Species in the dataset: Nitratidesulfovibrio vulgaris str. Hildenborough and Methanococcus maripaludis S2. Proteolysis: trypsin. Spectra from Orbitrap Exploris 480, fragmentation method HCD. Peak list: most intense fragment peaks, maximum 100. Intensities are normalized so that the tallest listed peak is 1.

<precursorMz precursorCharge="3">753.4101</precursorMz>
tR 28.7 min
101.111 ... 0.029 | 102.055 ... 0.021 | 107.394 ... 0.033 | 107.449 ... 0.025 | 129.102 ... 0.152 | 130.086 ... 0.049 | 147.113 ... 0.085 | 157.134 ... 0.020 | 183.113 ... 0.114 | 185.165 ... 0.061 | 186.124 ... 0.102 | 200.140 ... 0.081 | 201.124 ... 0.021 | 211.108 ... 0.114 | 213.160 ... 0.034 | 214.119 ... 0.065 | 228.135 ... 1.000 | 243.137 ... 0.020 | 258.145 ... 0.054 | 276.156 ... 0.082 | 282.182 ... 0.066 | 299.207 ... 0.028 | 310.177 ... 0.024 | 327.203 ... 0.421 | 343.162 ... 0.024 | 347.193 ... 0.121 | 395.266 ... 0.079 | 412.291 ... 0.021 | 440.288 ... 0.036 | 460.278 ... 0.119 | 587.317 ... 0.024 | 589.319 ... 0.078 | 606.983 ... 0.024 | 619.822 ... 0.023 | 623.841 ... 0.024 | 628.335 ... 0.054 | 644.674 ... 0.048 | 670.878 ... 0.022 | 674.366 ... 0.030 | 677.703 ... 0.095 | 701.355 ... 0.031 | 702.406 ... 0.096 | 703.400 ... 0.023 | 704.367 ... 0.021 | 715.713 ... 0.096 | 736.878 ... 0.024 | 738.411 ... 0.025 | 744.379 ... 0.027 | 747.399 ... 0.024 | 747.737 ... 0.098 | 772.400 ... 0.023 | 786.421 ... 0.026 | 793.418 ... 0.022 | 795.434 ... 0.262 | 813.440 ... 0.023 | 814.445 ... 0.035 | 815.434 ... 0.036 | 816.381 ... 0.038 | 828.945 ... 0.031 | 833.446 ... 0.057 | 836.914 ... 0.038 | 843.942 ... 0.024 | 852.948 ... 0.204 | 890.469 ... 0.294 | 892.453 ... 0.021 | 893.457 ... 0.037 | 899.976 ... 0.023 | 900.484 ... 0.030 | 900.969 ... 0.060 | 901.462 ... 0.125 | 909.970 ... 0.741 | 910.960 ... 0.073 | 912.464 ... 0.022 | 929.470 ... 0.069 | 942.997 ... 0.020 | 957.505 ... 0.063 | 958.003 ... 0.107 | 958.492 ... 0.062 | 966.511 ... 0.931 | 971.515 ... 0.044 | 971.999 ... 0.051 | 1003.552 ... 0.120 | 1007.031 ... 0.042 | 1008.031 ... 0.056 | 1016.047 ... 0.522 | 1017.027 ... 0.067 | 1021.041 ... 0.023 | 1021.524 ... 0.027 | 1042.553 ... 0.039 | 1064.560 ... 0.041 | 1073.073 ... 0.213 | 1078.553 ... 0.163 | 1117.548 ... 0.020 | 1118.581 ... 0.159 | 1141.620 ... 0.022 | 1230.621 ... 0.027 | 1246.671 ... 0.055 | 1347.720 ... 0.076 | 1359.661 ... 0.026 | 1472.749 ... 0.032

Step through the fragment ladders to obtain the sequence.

The precursor ion at m/z 753.4101 carries charge 3+, so its neutral mass is 2257.208 Da.

y series (read from the C-terminus; start 19.018, water plus a proton):
y1 147.113: +128.095 = K
y2 276.156: +129.043 = E
y3 347.193: +71.037 = A
y4 460.278: +113.085 = L/I
y5 589.319: +129.041 = E
y6 702.406: +113.087 = L/I
y7 833.446: +131.040 = M
y8 890.469: +57.023 = G
y9 1003.552: +113.083 = L/I
y10 1118.581: +115.029 = D
y11 1246.671: +128.090 = K
y12 1347.720: +101.049 = T
Last y ion to whole peptide (MH+): 910.50 = residues left unassigned

b ions in order from the N-terminus, measured from a proton (1.007):
b2 228.135: +227.128 = a gap that fits A + R, or L/I + N, or Q + V (order open)
b3 327.203: +99.068 = V
b4 440.288: +113.085 = L/I

Joining the ladders at b 440.288 and y 1347.720: 471.22 = residues left unassigned

Sequence with mass gaps: [227.128 Da]VL[471.22 Da]TKDLGMLELAEK. Each L may be isoleucine.

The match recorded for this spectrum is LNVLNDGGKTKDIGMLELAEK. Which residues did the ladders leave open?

LN accounts for the 227.128 gap (calc. 227.127).
NDGGK accounts for the 471.22 gap (calc. 471.208).
Total: 2257.199 Da calculated, 2257.208 Da from the precursor.

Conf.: 0.99
Matched peaks:
b2: 228.135
y18^2: 966.511
y17^2: 909.970
y19^2: 1016.047
b3: 327.203
y8: 890.469
y15^2: 795.434
y20^2: 1073.073
y16^2: 852.948
y10: 1118.581
y1-H2O: 129.102
y17-NH3^2: 901.462
y3: 347.193
y9: 1003.552
y4: 460.278
b2-NH3: 211.108
y18-NH3^2: 958.003
internal GK: 186.124
p-NH3^3: 747.737
y6: 702.406
y20^3: 715.713
y19^3: 677.703
y1: 147.113
y2: 276.156
a2: 200.140
y5: 589.319
y12: 1347.720
internal NV: 214.119
y18-H2O^2: 957.505
internal VL-CO: 185.165
y17-H2O^2: 900.969
y7: 833.446
y11: 1246.671
b12^2: 628.335
y2-H2O: 258.145
y1-NH3: 130.086
y18^3: 644.674
y20-NH3^2: 1064.560
b4: 440.288
y7-H2O: 815.434
internal VL: 213.160
y12^2: 674.366
b17^2 isotope: 900.484
a3: 299.207
y15-H2O^2: 786.421
y13^2: 738.411
b3-NH3: 310.177
y16-H2O^2: 843.942
y11^2: 623.841
p-H2O^3: 747.399
internal LND: 343.162
b17^2: 899.976
b12-NH3^2: 619.822
imm. E: 102.055
a4: 412.291
internal LE: 243.137